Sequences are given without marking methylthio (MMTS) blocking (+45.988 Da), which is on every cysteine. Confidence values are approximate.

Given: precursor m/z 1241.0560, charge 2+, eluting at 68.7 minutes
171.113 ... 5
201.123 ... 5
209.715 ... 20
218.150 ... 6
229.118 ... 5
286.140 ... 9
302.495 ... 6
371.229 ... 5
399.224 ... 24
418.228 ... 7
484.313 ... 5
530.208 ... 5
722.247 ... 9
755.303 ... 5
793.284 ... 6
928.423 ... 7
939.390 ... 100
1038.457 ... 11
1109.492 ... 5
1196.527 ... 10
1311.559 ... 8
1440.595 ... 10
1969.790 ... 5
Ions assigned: 218.150 (y2), 418.228 (y4), 755.303 (y7), 939.390 (y9), 1038.457 (y10), 1109.492 (y11), 1196.527 (y12), 1311.559 (y13), 1440.595 (y14), 1969.790 (y19), 171.113 (b2), 399.224 (b4), 928.423 (b9), 201.123 (y2-NH3), 371.229 (a4), 229.118 (internal LD), 286.140 (internal GLD)
Likeliest peptide: LGLDIGDDEIEDSAVPSSCTAEAK
Confidence: 0.99
Modifications: only the fixed ones
Formula: C101H165N25O43S2
Mass error: +1.6 ppm
Share of listed intensity explained: 81%
Bond coverage: 13 of 23
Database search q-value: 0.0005
Protein: Heat shock protein 90 (hsp-90, Q18688)
Residues: 664-687

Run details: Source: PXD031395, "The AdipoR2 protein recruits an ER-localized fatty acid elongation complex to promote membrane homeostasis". The study covers Caenorhabditis elegans and Homo sapiens. Sample details: material: whole worms; genotype: HA::PAQR-2 (endogenous tag); extract: anti-HA immunoprecipitate; method: Q Exactive HF, HCD. The digest was prepared with trypsin. Fragmentation: HCD.